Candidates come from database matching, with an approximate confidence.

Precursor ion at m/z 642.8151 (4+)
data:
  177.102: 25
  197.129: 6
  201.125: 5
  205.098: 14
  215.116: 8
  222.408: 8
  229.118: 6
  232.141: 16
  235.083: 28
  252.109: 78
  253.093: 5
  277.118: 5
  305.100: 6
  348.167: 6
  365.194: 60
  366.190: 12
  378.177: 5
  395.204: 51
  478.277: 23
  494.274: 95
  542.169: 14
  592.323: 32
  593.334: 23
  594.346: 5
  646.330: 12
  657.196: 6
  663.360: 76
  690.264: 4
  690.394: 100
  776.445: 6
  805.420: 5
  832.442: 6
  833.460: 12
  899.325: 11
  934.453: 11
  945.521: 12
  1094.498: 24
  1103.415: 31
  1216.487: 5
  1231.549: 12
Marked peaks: 232.141 -> y2 +GR; 395.204 -> y3 +Y; 494.274 -> y4 +V; 593.334 -> y5 +V; 690.394 -> y6 +P; 805.420 -> y7 +D; 934.453 -> y8 +E; 1094.498 -> y9 +C(+57.02); 1231.549 -> y10 +H; 252.109 -> b2 +NH; 365.194 -> b3 +I; 478.277 -> b4 +I; 592.323 -> b5 +N; 663.360 -> b6 +A; 776.445 -> b7 +L; 833.460 -> b8 +G; 215.116 -> y2-17; 378.177 -> y3-17; 235.083 -> b2-17; 348.167 -> b3-17; 646.330 -> b6-17; 177.102 -> internal-GF-28; 197.129 -> internal-PV; 201.125 -> internal-LD-28; 205.098 -> internal-GF; 229.118 -> internal-LD; 253.093 -> internal-DH; 277.118 -> internal-FE; 542.169 -> internal-DHC(+57.02)E
Match: NHIINALGFELDHC(+57.02)EDPVVYGR, 99%
PTMs: carbamidomethylation on C14
Formula: C113H170N32O35S
Calculated mass: 2567.2227 Da
Error: +3.3 ppm
Share of listed intensity explained: 88%
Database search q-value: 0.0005
Precursor neutral mass: 2567.231 Da
Order not fixed by the main ion series: N1-H2, F9-D12, G21-R22

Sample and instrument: Source organism: Sordaria macrospora. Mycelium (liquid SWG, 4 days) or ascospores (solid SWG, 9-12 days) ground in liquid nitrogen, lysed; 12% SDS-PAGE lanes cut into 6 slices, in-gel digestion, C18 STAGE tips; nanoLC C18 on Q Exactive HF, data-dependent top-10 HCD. Experimental condition: genotype: wild type; medium: SWG medium. Protease used: trypsin. Instrument: Q Exactive HF, HCD.